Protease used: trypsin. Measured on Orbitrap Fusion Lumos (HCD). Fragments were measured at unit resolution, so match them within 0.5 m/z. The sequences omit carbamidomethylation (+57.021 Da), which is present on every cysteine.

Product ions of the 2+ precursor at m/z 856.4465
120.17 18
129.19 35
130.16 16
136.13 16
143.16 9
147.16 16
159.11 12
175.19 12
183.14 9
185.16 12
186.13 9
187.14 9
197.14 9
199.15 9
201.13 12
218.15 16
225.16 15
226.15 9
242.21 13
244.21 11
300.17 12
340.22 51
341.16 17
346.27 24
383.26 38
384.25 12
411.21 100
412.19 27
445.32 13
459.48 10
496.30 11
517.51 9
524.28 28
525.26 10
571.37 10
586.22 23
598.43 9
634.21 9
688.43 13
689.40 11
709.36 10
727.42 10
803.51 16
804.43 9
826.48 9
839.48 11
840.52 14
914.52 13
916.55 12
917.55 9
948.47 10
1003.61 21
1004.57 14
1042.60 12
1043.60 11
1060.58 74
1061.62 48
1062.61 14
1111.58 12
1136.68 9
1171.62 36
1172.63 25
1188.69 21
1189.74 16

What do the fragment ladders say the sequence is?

The 2+ precursor at m/z 856.4465 corresponds to a neutral mass of 1710.878 Da.

Here is the y series, read from the C-terminus and starting from water plus a proton (19.018):
y1 147.16: +128.14 = K/Q
y2 218.15: +70.99 = A
y3 346.27: +128.12 = K/Q
y4 445.32: +99.05 = V
y6 688.43: +243.11 = perhaps D + K/Q, or E + N, or G + W, or R + S (order unknown)
y7 803.51: +115.08 = D
y8 916.55: +113.04 = L/I
y9 1003.61: +87.06 = S
y10 1060.58: +56.97 = G
y11 1188.69: +128.11 = K/Q
From the last y ion up to MH+: 523.20 = an unassigned stretch

b series, read from the N-terminus, beginning at a proton (1.007):
b2 225.16: +224.15 = perhaps H + S (order unknown)
b3 340.22: +115.06 = D
b4 411.21: +70.99 = A
b5 524.28: +113.07 = L/I
b7 709.36: +185.08 = perhaps A + N, or G + K/Q (order unknown)

Partial sequence: [gap 224.15]DAL(K/Q)GSLD[gap 243.11]V(K/Q)A(K/Q). Read L as L or I.

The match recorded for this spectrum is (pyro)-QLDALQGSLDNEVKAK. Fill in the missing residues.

Gap 224.15 -> (pyro)-QL (224.116)
Gap 243.11 -> NE (243.086)
Whole peptide: calculated 1710.879 Da, measured 1710.878.

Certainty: very high
Fragment ions: 147.16: y1; 218.15: y2; 346.27: y3; 445.32: y4; 688.43: y6; 803.51: y7; 916.55: y8; 1003.61: y9; 1060.58: y10; 1188.69: y11; 225.16: b2; 340.22: b3; 411.21: b4; 524.28: b5; 709.36: b7; 129.19: y1-H2O; 201.13: y2-NH3; 1042.60: y10-H2O; 1171.62: y11-NH3; 197.14: a2; 383.26: a4; 496.30: a5; 412.19: b4 iso1; 525.26: b5 iso1; 804.43: y7 iso1; 917.55: y8 iso1; 1004.57: y9 iso1; 1061.62: y10 iso1; 1172.63: y11-NH3 iso1; 1189.74: y11 iso1